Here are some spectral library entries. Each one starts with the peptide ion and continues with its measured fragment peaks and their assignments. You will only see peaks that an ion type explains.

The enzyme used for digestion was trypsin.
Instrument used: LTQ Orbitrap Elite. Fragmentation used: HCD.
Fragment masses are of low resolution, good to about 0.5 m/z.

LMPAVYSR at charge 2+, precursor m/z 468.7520
1. 104.07(3) (immonium M)
2. 136.10(3) (immonium Y)
3. 175.10(4) (y1)
4. 217.13(35) (a2)
5. 262.17(3) (y2)
6. 346.82(100) (y6++)
7. 408.19(2) (y3-NH3)
8. 425.23(13) (y3)
9. 426.24(3) (y3 iso1)
10. 524.30(27) (y4)
11. 525.23(7) (y4 iso1)
12. 595.36(27) (y5)
13. 596.29(8) (y5 iso1)
14. 692.43(74) (y6)
15. 693.39(24) (y6 iso1)
Certainty: very high, 99%

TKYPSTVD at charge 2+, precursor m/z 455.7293
1. 134.07(54) (y1)
2. 136.06(100) (immonium Y)
3. 230.12(47) (b2)
4. 233.16(41) (y2)
5. 375.25(25) (b3-H2O)
6. 393.30(31) (b3)
7. 518.25(28) (y5)
8. 650.33(31) (a6)
9. 660.34(60) (b6-H2O)
10. 678.36(59) (b6)
11. 679.38(31) (b6 iso1)
12. 681.34(28) (y6)
Certainty: high, 95%

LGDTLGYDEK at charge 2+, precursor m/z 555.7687
1. 136.01(53) (immonium Y)
2. 143.10(23) (a2)
3. 170.99(37) (b2)
4. 276.11(28) (y2)
5. 286.20(24) (b3)
6. 391.19(27) (y3)
7. 547.61(23) (prec-NH3++)
8. 611.28(83) (y5)
9. 835.44(100) (b8)
10. 836.44(45) (b8 iso1)
11. 940.48(47) (y8)
12. 941.46(33) (y8 iso1)
13. 997.47(66) (y9)
Certainty: very high, 99%